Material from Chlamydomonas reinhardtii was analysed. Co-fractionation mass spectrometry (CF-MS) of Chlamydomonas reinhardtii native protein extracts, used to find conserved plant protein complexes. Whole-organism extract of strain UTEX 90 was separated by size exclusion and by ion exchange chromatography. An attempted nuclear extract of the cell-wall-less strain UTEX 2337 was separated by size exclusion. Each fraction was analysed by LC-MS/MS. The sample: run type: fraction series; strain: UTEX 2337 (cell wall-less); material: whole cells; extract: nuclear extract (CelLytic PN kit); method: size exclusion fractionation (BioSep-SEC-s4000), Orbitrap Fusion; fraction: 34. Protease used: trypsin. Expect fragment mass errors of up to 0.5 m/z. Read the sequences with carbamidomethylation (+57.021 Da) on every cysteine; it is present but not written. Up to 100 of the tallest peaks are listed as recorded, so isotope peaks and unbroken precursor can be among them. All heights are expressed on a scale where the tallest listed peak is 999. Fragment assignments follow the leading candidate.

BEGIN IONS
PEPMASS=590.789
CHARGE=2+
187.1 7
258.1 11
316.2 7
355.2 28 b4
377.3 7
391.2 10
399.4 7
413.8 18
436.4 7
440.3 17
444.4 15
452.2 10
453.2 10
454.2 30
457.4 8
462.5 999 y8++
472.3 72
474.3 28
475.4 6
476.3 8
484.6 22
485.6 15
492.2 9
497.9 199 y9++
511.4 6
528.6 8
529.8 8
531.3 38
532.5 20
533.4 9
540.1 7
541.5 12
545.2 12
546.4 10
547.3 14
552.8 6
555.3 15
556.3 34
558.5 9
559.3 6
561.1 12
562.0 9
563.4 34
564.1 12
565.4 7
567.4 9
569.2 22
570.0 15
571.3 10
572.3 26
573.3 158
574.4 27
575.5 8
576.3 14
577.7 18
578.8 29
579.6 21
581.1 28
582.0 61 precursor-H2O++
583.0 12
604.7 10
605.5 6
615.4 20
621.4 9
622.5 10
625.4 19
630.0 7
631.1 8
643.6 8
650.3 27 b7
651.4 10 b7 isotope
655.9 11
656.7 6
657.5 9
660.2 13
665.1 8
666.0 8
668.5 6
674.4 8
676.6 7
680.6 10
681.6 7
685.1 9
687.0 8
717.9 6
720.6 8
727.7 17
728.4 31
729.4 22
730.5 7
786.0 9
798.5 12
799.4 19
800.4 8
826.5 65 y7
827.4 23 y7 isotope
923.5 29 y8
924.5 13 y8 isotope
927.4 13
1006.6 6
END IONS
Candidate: GEAPPPTPVCR
Confidence: 99%
Alternatives: -
Elemental formula: C50H81N15O16S | Cleavages seen: 4 of 10 | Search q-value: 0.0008 | Source protein: RRM domain-containing protein (CHLRE_07g338900v5, A0A2K3DKE3) | Residues: 126-136 | Organism: Chlamydomonas reinhardtii | Residues the ladder does not order: G1-E2, P5-T7, P8-R11